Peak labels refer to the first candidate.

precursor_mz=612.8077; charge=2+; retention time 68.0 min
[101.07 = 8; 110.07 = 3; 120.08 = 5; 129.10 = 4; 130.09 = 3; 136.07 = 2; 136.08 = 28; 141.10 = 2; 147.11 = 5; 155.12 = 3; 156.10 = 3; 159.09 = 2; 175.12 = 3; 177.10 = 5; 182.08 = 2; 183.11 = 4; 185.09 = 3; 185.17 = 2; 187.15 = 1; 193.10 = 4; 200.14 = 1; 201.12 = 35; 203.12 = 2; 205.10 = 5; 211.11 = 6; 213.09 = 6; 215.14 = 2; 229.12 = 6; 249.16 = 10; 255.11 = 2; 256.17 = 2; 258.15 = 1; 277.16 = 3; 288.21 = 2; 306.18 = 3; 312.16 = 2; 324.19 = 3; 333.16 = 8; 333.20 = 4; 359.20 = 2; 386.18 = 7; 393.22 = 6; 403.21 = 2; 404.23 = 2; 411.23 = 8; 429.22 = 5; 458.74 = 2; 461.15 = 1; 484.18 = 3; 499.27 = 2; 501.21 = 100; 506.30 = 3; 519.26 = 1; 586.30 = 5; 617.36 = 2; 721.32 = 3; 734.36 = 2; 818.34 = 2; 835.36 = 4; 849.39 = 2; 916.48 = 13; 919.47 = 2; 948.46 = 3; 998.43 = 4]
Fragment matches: 129.10: y1-H2O+; 130.09: y1-NH3+; 136.08: imm. Y; 147.11: y1+; 249.16: a2+; 258.15: y2-H2O+; 277.16: b2+; 734.36: y6+; 849.39: y7+; 948.46: y8+
Peptide: YLVDTEDIEK, 90%
Modifications: none; Elemental formula: C54H85N11O21; Intensity explained: 16%; Bonds covered: 4 of 9; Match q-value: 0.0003; Protein match: Uncharacterized protein (CAALFM_C203170WA, Q5A0N4); Order not fixed by the main ion series: Y1-L2, T5-E9
Likely co-fragmented peptide: DIYNSDDAWK/2 at m/z 613.77, with 229.12: b2+; 333.20: y2+; 404.23: y3+; 519.26: y4+; 721.32: y6+; 835.36: y7+; 998.43: y8+

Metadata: The biological source of the sample is Candida albicans. The protease used was trypsin. MS/MS on LTQ Orbitrap Elite, fragmentation by HCD.